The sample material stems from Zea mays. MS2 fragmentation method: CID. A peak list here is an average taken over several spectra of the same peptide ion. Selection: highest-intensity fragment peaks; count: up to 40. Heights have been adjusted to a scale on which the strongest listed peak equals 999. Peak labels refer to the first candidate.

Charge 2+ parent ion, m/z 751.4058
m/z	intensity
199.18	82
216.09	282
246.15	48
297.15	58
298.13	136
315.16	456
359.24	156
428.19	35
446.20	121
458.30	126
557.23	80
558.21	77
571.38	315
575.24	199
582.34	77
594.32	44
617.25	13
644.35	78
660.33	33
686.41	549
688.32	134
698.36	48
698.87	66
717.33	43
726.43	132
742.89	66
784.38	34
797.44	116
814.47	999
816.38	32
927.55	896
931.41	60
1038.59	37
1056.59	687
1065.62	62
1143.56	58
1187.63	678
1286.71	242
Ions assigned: y3 359.24, y4 458.30, y5 571.38, y6 686.41, y7 814.47, y8 927.55, y9 1056.59, y10 1187.63, y10++ 594.32, y11 1286.71, b2 216.09, b3 315.16, b4 446.20, b5 575.24, b6 688.32, b7 816.38, b8 931.41, b10 1143.56, y7-NH3 797.44, y9-H2O 1038.59, y12-H2O++ 698.87, b3-H2O 297.15, b3-NH3 298.13, b4-H2O 428.19, b5-H2O 557.23, b5-NH3 558.21, a6 660.33
Plausible peptides: {"SQVMELQDLVLAR": "99%"}
Mods: none; Chemical formula: C64H112N18O21S; Monoisotopic mass: 1500.7970 Da; Intensity explained: 91%; Bonds covered: 9 of 12; Protein match: SKA complex subunit 1 homolog (B4FGS2); Residues: 22-34; Species: Zea mays